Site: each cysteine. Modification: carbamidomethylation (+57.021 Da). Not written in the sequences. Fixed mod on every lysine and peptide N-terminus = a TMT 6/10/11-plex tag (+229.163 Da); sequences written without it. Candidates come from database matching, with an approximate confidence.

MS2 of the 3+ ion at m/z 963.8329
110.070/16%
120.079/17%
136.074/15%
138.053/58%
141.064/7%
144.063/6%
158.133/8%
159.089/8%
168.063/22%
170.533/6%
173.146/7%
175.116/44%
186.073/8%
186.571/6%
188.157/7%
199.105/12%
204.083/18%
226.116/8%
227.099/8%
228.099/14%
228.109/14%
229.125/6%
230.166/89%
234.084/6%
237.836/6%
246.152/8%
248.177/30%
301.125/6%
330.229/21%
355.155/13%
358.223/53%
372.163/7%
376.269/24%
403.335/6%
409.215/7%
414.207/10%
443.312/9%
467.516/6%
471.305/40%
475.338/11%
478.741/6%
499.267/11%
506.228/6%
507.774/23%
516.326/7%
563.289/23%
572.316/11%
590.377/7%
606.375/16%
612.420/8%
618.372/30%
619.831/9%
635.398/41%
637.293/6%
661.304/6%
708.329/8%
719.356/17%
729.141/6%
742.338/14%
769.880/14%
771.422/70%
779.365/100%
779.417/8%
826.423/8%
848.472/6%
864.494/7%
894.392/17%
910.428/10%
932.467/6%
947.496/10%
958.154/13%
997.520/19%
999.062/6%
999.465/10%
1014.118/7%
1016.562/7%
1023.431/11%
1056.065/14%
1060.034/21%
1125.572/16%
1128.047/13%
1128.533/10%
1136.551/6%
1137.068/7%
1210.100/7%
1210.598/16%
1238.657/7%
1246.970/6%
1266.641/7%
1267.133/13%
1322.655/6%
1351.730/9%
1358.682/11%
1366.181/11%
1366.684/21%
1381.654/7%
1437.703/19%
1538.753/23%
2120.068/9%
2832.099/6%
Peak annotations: 779.365 -> y7; 230.166 -> cleaved tag; 771.422 -> b4; 358.223 -> b1; 175.116 -> y1; 471.305 -> b2; 618.372 -> b3; 563.289 -> b7^2; 1538.753 -> y12; 1060.034 -> y17^2; 330.229 -> a1; 1437.703 -> y11; 997.520 -> b6; 120.079 -> Imm-F; 719.356 -> y11^2; 894.392 -> y8; 1210.598 -> y19^2 iso1; 110.070 -> Imm-H; 1125.572 -> b7; 136.074 -> Imm-Y; 769.880 -> y12^2; 1056.065 -> b14^2; 1128.047 -> y18-17^2; 958.154 -> parent-17^3; 355.155 -> internal-PEQ; 1267.133 -> y20^2 iso1; 199.105 -> internal-PE-28; 499.267 -> b6^2; 1023.431 -> y9; 414.207 -> internal-LFH[+15.9949]; 443.312 -> a2; 1351.730 -> b9; 619.831 -> b8^2; 227.099 -> internal-PE; 826.423 -> y13^2; 708.329 -> y6; 246.152 -> y2; 590.377 -> a3; 409.215 -> y3; 1210.100 -> y19^2; 516.326 -> internal-TGK; 1266.641 -> y20^2; 1238.657 -> b8; 1136.551 -> y18^2; 506.228 -> y4-17; 229.125 -> y2-17; 301.125 -> internal-FH[+15.9949]; 637.293 -> y5
Candidate: QLFH[+15.9949]PEQLITGKEDAANNYAR (prob. 0.90)
Modifications: oxidation on H4
Matched intensity: 61%
Bond coverage: 17 of 20
Precursor neutral mass: 2888.477 Da

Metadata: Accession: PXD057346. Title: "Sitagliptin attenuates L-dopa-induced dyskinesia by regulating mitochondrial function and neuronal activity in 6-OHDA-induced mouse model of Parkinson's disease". Material from Mus musculus was analysed. Experimental condition: run type: fraction series; material: striatum; mixed conditions: vehicle + L-dopa and sitagliptin + L-dopa; fraction: fraction 11. Digestion enzyme: trypsin. Fragment spectra were generated by HCD and measured on Orbitrap Exploris 240.